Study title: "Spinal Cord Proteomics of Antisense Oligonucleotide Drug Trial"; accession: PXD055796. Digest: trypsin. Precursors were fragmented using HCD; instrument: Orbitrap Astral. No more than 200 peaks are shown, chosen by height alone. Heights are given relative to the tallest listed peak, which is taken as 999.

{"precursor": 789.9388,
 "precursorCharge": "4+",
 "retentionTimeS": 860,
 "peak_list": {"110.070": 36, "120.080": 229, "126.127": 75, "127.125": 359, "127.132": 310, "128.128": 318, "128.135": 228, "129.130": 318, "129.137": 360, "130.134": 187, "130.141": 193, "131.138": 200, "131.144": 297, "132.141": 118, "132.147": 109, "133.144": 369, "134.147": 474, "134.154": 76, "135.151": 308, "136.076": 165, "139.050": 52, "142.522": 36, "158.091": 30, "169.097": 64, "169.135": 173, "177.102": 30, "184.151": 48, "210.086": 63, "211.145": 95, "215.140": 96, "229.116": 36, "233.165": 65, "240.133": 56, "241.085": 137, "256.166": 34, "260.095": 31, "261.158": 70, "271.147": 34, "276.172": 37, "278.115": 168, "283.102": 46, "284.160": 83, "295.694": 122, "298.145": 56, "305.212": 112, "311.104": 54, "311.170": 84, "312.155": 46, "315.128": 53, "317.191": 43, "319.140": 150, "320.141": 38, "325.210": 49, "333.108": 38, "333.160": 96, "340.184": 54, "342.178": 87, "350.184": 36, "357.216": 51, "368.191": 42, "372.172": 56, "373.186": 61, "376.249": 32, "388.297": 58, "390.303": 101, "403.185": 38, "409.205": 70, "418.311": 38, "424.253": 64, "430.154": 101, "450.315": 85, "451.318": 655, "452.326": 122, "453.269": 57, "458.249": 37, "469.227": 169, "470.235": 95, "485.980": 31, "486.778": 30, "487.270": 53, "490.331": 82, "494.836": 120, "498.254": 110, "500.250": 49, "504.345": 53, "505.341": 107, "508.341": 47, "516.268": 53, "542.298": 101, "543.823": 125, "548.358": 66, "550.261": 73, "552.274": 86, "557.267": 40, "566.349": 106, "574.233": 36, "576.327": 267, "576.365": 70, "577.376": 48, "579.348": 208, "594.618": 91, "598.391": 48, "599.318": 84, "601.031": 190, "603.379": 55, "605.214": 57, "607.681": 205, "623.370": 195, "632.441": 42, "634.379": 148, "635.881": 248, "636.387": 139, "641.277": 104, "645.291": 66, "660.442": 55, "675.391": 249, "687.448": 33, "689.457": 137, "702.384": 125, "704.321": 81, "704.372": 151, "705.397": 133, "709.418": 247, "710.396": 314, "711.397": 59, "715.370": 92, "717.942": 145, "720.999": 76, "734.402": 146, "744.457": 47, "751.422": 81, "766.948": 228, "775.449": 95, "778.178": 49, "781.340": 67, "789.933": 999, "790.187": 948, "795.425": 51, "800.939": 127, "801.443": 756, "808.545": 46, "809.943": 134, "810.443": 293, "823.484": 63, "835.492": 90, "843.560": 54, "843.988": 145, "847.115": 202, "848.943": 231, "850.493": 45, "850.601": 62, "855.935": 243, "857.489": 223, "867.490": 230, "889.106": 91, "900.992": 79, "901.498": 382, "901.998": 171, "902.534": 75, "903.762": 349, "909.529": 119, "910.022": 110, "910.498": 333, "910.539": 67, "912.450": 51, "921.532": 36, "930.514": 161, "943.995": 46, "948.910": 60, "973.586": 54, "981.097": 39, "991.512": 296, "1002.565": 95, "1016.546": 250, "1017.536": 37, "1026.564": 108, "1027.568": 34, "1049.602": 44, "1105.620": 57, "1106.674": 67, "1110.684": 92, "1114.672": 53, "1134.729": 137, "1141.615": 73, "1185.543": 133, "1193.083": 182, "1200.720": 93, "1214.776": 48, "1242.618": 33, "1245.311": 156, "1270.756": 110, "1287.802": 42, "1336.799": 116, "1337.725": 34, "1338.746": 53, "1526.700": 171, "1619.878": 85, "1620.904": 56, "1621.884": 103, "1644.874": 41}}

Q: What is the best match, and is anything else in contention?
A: (+304.21)-AK(+304.21)YDAIFDSLSPVNGFLSGDK(+304.21) [near certain, 99%]

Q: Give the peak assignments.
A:
| m/z | ion |
|---|---|
| 120.08 | immonium F |
| 126.13 | reporter |
| 127.13 | reporter |
| 127.13 | reporter |
| 128.13 | reporter |
| 128.14 | reporter |
| 129.13 | reporter |
| 129.14 | reporter |
| 130.13 | reporter |
| 130.14 | reporter |
| 131.14 | reporter |
| 131.14 | reporter |
| 132.14 | reporter |
| 132.15 | reporter |
| 133.14 | reporter |
| 134.15 | reporter |
| 134.15 | reporter |
| 135.15 | reporter |
| 136.08 | immonium Y |
| 284.16 | SPV internal |
| 305.21 | intact tag |
| 311.17 | PVN internal |
| 319.14 | NGF internal |
| 320.14 | NGF internal 13C |
| 368.19 | PVNG internal |
| 376.25 | b1 |
| 451.32 | y1 |
| 543.82 | b4^2+ |
| 566.35 | y2 |
| 579.35 | b5^2+ |
| 623.37 | y3 |
| 635.88 | b6^2+ |
| 636.39 | b6^2+ 13C |
| 704.37 | y11-NH3^2+ |
| 709.42 | b7^2+ |
| 710.40 | y4 |
| 711.40 | K(+304.21)YD internal |
| 766.95 | b8^2+ |
| 789.93 | precursor^4+ |
| 790.19 | precursor^4+ 13C |
| 801.44 | b9-H2O^2+ |
| 808.55 | b2 |
| 810.44 | b9^2+ |
| 823.48 | y5 |
| 901.50 | b11-H2O^2+ |
| 902.00 | b11-H2O^2+ 13C |
| 910.50 | b11^2+ |
| 944.00 | y15^2+ |
| 991.51 | y16-H2O^2+ |
| 1141.62 | y8 |
| 1270.76 | b6 |
| 1337.73 | y10 |
| 1619.88 | b9 |

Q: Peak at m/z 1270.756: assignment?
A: m/z: 1270.756 | Ion: b6 | Description: the first 6 residues (AKYDAI), charge 1+

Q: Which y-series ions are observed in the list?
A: y1, y2, y3, y4, y5, y8, y10 and y15.

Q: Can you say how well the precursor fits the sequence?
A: With a calculated m/z of 789.9404, the error comes to -2.0 ppm.